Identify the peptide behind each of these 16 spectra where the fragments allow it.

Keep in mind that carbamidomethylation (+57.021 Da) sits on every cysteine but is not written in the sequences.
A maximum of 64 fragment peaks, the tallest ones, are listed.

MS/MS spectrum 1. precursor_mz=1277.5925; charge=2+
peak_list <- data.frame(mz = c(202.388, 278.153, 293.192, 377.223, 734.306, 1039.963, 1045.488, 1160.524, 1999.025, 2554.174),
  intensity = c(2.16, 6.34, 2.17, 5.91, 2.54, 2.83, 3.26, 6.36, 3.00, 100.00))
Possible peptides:
  MDTTREPTLDNASSDSQSAAVVMK (prob. 90%)
PTMs: none | Order taken from the database: M1-E6, P7-L9, N11-A20, M23-K24
Peaks accounted for:
mz,ion
278.153,y2
377.223,y3
734.306,b6
1039.963,b20++
1045.488,b9
1160.524,b10
2554.174,parent

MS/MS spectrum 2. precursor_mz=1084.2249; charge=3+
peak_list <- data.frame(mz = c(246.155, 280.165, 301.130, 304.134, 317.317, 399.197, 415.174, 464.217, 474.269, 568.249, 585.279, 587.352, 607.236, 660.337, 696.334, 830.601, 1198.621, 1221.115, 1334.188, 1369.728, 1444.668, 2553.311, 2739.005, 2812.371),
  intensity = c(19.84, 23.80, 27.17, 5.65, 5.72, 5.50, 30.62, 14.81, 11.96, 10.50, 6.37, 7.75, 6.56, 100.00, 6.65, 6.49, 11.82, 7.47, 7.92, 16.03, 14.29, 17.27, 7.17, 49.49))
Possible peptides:
  WNNVAIICDGTRVLGLGNVGPEAAIPVMEGK (prob. 60%)
Peaks accounted for:
mz,ion
301.130,b2
399.197,int NNVA
415.174,b3
464.217,y4
568.249,b5-NH3
585.279,b5
660.337,y6
1198.621,y12
2553.311,y25

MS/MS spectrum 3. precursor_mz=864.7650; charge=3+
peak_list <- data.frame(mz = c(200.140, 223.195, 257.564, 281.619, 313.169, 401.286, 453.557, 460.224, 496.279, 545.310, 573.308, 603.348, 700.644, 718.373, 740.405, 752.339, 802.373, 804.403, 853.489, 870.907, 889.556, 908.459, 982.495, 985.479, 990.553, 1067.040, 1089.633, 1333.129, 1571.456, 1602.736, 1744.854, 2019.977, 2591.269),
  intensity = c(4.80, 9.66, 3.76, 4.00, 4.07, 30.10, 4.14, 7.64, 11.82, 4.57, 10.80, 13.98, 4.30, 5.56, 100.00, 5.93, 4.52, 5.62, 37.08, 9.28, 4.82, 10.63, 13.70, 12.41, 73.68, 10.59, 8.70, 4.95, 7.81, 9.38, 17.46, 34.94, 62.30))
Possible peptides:
  KAMELGFAHGDTNMVHIHSDILR (prob. 99%)
PTMs: none | Order taken from the database: K1-A2, M3-E4, G6-F7, G10-D11, T12-M14, S19-D20, I21-R23
Peaks accounted for:
mz,ion
200.140,b2
313.169,b3-H2O
401.286,y3
460.224,b4
545.310,y9++
573.308,b5
603.348,y5
718.373,y12++
740.405,y6
752.339,b14++
804.403,y14++
853.489,y7
908.459,y16++
985.479,b9
990.553,y8
1067.040,y19++
1089.633,y9
1602.736,b15
1744.854,y15
2019.977,y18

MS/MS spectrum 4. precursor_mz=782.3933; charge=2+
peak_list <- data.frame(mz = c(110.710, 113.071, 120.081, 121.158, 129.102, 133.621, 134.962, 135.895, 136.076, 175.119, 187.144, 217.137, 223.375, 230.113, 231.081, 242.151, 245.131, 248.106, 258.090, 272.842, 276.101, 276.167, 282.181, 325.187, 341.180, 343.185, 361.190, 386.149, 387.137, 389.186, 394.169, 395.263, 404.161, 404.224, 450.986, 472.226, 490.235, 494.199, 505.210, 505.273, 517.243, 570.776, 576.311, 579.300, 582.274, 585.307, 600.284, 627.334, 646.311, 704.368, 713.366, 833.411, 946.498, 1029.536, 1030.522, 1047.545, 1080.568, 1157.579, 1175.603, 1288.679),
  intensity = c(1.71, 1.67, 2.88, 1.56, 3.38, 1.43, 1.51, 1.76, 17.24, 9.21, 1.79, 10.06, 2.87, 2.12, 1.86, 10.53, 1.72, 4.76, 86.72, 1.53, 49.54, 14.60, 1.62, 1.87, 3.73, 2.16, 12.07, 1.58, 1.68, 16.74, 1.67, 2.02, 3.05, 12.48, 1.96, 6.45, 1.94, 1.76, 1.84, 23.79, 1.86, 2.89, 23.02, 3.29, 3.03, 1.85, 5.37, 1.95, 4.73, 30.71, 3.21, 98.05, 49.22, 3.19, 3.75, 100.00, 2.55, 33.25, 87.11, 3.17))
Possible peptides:
  GSMIQTIEQATQTR (prob. 99%)
PTMs: none | Order taken from the database: G1-M3
Peaks accounted for:
mz,ion
175.119,y1
217.137,int MI-CO
230.113,int QT
242.151,int IQ
245.131,int MI
248.106,a3
258.090,b3-H2O
276.101,b3
276.167,y2
361.190,a4
389.186,b4
404.224,y3
505.273,y4
517.243,b5
576.311,y5
579.300,y10-H2O++
600.284,b6-H2O
704.368,y6
713.366,b7-H2O
833.411,y7
946.498,y8
1029.536,y9-H2O
1030.522,y9-NH3
1047.545,y9
1175.603,y10
1288.679,y11

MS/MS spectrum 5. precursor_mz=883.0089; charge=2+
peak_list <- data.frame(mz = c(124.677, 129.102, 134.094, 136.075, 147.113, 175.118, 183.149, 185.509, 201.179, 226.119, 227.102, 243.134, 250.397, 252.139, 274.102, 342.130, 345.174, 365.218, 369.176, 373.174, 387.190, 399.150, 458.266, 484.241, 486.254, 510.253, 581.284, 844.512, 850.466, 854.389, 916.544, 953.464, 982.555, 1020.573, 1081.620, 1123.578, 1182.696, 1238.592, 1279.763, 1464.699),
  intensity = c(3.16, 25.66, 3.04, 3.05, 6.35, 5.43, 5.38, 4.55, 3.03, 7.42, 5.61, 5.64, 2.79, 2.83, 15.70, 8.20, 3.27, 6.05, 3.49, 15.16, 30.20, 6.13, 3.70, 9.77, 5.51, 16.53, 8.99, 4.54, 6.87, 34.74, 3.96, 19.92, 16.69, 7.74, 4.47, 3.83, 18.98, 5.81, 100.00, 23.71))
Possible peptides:
  VSGELPGPIASDVIAVLK (prob. 90%)
PTMs: none | Order taken from the database: V1-E4, G7-I9, S11-L17
Peaks accounted for:
mz,ion
129.102,y1-H2O
147.113,y1
226.119,b3-H2O
274.102,int SGE
345.174,a4
365.218,int LPGP
373.174,b4
387.190,int SGEL
484.241,int PIASD
486.254,b5
844.512,y8
850.466,b9
1182.696,y12
1279.763,y13

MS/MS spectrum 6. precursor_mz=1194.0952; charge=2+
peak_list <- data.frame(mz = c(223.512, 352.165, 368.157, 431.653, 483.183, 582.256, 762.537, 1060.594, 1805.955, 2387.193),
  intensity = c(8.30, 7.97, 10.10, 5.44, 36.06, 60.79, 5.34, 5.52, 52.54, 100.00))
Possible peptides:
  TEHDVPAKEAINQTFAGTGSSVK (prob. 60%)
Peaks accounted for:
mz,ion
352.165,int HDV
368.157,b3
483.183,b4
582.256,b5
1805.955,y18
2387.193,parent

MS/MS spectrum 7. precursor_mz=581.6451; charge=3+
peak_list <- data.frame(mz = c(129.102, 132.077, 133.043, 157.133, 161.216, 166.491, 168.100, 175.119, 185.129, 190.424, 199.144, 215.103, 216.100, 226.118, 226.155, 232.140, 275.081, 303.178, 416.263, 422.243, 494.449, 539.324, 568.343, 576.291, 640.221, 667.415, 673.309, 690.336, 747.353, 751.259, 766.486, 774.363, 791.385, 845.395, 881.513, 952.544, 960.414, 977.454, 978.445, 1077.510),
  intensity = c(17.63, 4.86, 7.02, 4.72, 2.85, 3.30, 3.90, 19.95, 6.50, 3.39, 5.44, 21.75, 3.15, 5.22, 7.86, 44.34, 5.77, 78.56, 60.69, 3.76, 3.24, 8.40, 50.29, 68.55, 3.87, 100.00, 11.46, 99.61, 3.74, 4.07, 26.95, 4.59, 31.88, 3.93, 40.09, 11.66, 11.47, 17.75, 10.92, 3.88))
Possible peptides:
  KPQTIVVDATNCIAGR (prob. 99%)
PTMs: only the fixed ones | Order taken from the database: K1-P2, Q3-I5
Peaks accounted for:
mz,ion
133.043,imm C(cam)
157.133,int IA-CO
175.119,y1
185.129,int IA
199.144,int VV
215.103,int VD
216.100,int TN
226.118,int PQ
226.155,b2
232.140,y2
275.081,int NC
303.178,y3
416.263,y4
568.343,b5
576.291,y5
667.415,b6
673.309,y6-NH3
690.336,y6
766.486,b7
774.363,y7-NH3
791.385,y7
845.395,y8-NH3
881.513,b8
952.544,b9
960.414,y9-NH3
977.454,y9

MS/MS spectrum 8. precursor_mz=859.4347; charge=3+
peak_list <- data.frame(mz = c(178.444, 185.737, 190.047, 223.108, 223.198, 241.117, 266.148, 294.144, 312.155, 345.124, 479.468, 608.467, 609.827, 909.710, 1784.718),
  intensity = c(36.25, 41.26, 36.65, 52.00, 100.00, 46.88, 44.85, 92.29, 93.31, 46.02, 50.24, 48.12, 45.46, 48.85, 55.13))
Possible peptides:
  [Acetyl]-PTAYVLINCDLGSEEDIIRDLK (prob. 60%)
Peaks accounted for:
mz,ion
223.108,b2-H2O
241.117,b2
294.144,b3-H2O
312.155,b3

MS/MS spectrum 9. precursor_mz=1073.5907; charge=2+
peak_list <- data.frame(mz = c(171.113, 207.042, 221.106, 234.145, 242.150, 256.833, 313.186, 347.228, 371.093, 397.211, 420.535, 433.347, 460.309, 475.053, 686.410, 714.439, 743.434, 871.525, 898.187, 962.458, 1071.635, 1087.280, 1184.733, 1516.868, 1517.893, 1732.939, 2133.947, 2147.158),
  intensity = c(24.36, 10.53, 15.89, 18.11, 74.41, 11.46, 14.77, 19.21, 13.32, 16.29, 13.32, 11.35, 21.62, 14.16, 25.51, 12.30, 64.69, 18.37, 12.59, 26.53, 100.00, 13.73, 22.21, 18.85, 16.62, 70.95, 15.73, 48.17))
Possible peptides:
  AVAATSEANFISIKGPELISK (prob. 99%)
PTMs: none | Order taken from the database: A1-V2, S6-E7, A8-F10, S12-I13, P16-E17, S20-K21
Peaks accounted for:
mz,ion
171.113,b2
234.145,y2
242.150,b3
313.186,b4
347.228,y3
460.309,y4
686.410,y6
743.434,y7
871.525,y8
962.458,b10
1071.635,y10
1184.733,y11
1516.868,y14
1732.939,y16

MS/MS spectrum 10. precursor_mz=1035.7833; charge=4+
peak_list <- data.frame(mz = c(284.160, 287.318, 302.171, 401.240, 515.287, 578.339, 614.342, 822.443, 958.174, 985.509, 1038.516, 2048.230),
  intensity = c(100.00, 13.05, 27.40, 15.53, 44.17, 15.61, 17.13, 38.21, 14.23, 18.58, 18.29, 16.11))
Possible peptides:
  STIVNVLSGSMKPNLGRFEGEPAWDEVLKYFQGTELK (prob. 60%)
Peaks accounted for:
mz,ion
284.160,b3-H2O
302.171,b3
401.240,b4
515.287,b5
614.342,b6
822.443,y7
985.509,y8

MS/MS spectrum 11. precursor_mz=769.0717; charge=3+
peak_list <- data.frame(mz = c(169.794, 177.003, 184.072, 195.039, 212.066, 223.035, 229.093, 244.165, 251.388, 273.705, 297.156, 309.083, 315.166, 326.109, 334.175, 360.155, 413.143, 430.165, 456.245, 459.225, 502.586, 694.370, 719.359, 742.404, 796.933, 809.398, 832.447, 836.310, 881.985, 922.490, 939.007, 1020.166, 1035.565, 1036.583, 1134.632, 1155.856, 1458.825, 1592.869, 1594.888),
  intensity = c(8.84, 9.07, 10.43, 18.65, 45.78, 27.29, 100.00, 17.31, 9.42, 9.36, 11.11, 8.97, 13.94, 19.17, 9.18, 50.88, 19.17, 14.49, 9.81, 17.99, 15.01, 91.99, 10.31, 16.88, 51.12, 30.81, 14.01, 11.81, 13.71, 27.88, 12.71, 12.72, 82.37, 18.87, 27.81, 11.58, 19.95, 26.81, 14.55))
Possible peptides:
  NNNSIVAPFDVVLLDYRMPK (prob. 99%)
PTMs: none | Order taken from the database: N3-S4, P8-V11, Y16-M18, P19-K20
Peaks accounted for:
mz,ion
212.066,b2-NH3
229.093,b2
244.165,y2
297.156,int NSI-H2O
315.166,int NSI
326.109,b3-NH3
360.155,int PFD
413.143,b4-NH3
430.165,b4
459.225,int PFDV
694.370,y5
796.933,y13++
809.398,y6
832.447,y14++
881.985,y15++
922.490,y7
1035.565,y8
1134.632,y9

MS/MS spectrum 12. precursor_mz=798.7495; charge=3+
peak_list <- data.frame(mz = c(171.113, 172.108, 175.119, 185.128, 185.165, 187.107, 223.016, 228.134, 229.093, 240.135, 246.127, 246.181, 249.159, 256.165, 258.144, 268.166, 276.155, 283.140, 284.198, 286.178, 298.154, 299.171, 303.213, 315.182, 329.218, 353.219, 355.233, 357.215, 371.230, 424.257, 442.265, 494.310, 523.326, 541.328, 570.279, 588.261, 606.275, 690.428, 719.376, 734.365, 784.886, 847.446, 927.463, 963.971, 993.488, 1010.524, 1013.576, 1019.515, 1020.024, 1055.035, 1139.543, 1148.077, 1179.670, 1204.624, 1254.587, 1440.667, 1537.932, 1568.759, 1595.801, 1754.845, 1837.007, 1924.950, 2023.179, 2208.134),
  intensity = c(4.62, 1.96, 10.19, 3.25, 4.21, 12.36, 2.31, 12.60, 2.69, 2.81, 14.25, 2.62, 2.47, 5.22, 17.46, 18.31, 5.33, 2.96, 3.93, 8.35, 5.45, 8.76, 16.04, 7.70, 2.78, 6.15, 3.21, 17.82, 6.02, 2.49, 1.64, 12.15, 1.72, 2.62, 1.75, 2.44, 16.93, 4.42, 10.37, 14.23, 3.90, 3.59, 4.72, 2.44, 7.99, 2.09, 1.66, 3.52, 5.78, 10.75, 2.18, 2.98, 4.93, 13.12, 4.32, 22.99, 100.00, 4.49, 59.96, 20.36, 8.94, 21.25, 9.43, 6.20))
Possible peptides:
  VSVAIAVWKWDEYIKGSGEEK (prob. 99%)
PTMs: none | Order taken from the database: G16-E19, E20-K21
Peaks accounted for:
mz,ion
187.107,b2
256.165,int AIA
258.144,y2-H2O
268.166,b3-H2O
276.155,y2
284.198,int VAI
286.178,b3
329.218,a4
355.233,int VAIA
357.215,b4
371.230,int SVAI
523.326,b6-H2O
541.328,b6
570.279,y10++
588.261,y6-H2O
606.275,y6
734.365,y7
784.886,y13++
847.446,y8
927.463,y15++
993.488,y9-NH3
1010.524,y9
1019.515,y17++
1020.024,y17++ 13C
1055.035,y18++
1139.543,y10
1148.077,y20++
1254.587,y11
1440.667,y12
1568.759,y13
1754.845,y14
1924.950,y16
2208.134,y19

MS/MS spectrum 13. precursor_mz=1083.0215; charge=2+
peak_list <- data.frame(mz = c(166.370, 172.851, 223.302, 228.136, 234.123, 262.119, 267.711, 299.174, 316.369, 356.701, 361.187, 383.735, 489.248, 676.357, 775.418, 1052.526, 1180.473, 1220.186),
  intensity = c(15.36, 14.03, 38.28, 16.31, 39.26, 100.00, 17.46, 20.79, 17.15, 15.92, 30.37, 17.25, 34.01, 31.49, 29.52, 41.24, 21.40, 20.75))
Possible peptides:
  NFVQAFQFMYNVGLETEK (prob. 90%)
PTMs: none | Order taken from the database: N1-F2, A5-M9, Y10-N11, G13-K18
Peaks accounted for:
mz,ion
228.136,int VQ
234.123,a2
262.119,b2
299.174,int VQA
361.187,b3
489.248,b4
676.357,y6
775.418,y7
1052.526,y9

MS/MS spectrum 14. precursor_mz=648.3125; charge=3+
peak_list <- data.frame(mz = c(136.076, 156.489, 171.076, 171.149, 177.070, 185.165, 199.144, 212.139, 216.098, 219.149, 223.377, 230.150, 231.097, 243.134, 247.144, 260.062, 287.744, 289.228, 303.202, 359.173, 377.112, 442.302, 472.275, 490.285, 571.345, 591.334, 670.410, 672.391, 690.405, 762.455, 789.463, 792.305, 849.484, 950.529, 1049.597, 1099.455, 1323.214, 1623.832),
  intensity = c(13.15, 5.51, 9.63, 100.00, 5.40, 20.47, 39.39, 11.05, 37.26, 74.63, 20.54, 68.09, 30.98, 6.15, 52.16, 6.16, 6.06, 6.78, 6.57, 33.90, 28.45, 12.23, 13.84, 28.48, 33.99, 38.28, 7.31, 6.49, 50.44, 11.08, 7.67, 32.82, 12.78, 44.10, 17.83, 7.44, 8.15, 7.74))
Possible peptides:
  VVCTDCGFSQVVTKLET (prob. 90%)
PTMs: only the fixed ones | Order taken from the database: T4-G7, F8-Q10, K14-T17
Peaks accounted for:
mz,ion
171.149,a2
199.144,b2
212.139,int TK-H2O
216.098,int SQ
230.150,int TK
231.097,y2-H2O
243.134,int LE
359.173,b3
377.112,int CTD
442.302,int VTKL
472.275,y4-H2O
490.285,y4
591.334,y5
672.391,y6-H2O
690.405,y6
789.463,y7
792.305,b7

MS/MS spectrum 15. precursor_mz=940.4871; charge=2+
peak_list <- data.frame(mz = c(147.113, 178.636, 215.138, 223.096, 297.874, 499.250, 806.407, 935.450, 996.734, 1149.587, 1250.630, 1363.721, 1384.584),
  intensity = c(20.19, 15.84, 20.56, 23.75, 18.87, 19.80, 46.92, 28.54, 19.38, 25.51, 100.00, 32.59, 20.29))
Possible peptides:
  LTSTNLTTLEGVCTEIK (prob. 90%)
PTMs: only the fixed ones | Order taken from the database: L1-T2, S3-N5, T8-L9, G11-I16
Peaks accounted for:
mz,ion
147.113,y1
215.138,b2
499.250,b5-H2O
806.407,y7
935.450,y8
1149.587,y10
1250.630,y11
1363.721,y12

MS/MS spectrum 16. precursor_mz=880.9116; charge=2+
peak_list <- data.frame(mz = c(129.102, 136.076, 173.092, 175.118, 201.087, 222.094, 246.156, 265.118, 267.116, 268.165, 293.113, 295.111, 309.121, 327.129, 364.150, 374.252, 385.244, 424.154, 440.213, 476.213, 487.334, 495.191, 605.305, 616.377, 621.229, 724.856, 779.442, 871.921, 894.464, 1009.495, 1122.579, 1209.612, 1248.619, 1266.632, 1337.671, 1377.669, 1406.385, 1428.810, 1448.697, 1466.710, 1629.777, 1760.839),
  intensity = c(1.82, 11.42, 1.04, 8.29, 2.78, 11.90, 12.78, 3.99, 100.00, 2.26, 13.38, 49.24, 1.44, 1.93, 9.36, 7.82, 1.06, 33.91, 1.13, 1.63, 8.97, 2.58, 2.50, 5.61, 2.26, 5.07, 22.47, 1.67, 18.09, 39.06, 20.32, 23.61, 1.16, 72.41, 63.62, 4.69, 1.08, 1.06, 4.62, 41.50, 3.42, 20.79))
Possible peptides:
  MYEAGSLDDYELKAR (prob. 99%)
PTMs: none | Order taken from the database: none
Peaks accounted for:
mz,ion
136.076,imm Y
173.092,int EA-CO
175.118,y1
201.087,int EA
246.156,y2
265.118,int YE-CO
267.116,a2
293.113,int YE
295.111,b2
364.150,int YEA
374.252,y3
424.154,b3
487.334,y4
495.191,b4
605.305,y10++
616.377,y5
621.229,b6-H2O
724.856,y13-H2O++
779.442,y6
894.464,y7
1009.495,y8
1122.579,y9
1209.612,y10
1248.619,y11-H2O
1266.632,y11
1337.671,y12
1448.697,y13-H2O
1466.710,y13
1629.777,y14

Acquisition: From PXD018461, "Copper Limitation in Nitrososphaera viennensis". Biological source: Nitrososphaera viennensis EN76. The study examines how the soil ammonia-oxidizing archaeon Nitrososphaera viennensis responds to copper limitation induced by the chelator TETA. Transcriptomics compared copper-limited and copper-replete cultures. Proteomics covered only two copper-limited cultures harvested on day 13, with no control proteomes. The protease used was trypsin. Data were collected on Q Exactive Plus. These are deconvoluted peaks, so an ion of higher charge, the precursor included, can appear at its 1+ m/z.